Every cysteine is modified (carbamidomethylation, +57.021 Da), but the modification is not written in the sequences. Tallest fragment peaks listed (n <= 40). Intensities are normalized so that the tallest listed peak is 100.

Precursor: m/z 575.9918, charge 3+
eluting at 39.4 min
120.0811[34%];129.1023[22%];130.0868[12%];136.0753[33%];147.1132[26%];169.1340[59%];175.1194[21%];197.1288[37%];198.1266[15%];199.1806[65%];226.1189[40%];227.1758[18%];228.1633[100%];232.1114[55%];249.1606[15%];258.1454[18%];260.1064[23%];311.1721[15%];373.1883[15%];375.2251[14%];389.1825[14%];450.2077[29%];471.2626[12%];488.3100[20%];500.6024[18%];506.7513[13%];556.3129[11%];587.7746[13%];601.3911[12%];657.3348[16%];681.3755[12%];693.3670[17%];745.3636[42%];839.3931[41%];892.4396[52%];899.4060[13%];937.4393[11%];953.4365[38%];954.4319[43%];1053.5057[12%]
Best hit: LLPQYLEMHIIVEK 90%
Modifications: none | Calculated mass: 1724.9535 Da | Precursor mass error: +0.0 ppm | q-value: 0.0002 | Protein: ADAM metallopeptidase domain 18 (ADAM18, A0A9L0SY00) | Neutral mass: 1724.954 Da | Residues the ladder does not order: P3-Y5, L6-H9, V12-E13
Peak assignments:
120.0811[34%] <unassigned>;129.1023[22%] <y1-H2O>;130.0868[12%] <y1-NH3>;136.0753[33%] <imm(Y)>;147.1132[26%] <y1>;169.1340[59%] <unassigned>;175.1194[21%] <unassigned>;197.1288[37%] <unassigned>;198.1266[15%] <unassigned>;199.1806[65%] <a2>;226.1189[40%] <unassigned>;227.1758[18%] <b2>;228.1633[100%] <unassigned>;232.1114[55%] <unassigned>;249.1606[15%] <unassigned>;258.1454[18%] <y2-H2O>;260.1064[23%] <unassigned>;311.1721[15%] <unassigned>;373.1883[15%] <unassigned>;375.2251[14%] <y3>;389.1825[14%] <int PQY>;450.2077[29%] <unassigned>;471.2626[12%] <unassigned>;488.3100[20%] <y4>;500.6024[18%] <y12 3+>;506.7513[13%] <unassigned>;556.3129[11%] <y9 2+>;587.7746[13%] <unassigned>;601.3911[12%] <y5>;657.3348[16%] <unassigned>;681.3755[12%] <unassigned>;693.3670[17%] <y11-NH3 2+>;745.3636[42%] <unassigned>;839.3931[41%] <unassigned>;892.4396[52%] <unassigned>;899.4060[13%] <unassigned>;937.4393[11%] <unassigned>;953.4365[38%] <unassigned>;954.4319[43%] <unassigned>;1053.5057[12%] <unassigned>

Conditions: Organism of origin: Equus caballus. Ejaculates separated into seminal plasma and sperm pellet; proteins digested and analysed by Vanquish nanoLC with Orbitrap Exploris 240 in DDA mode; Sequest HT search against horse UniProt proteome, 1% FDR. Sample conditions: material: seminal plasma. Protease for the digest: trypsin. Acquired with HCD fragmentation.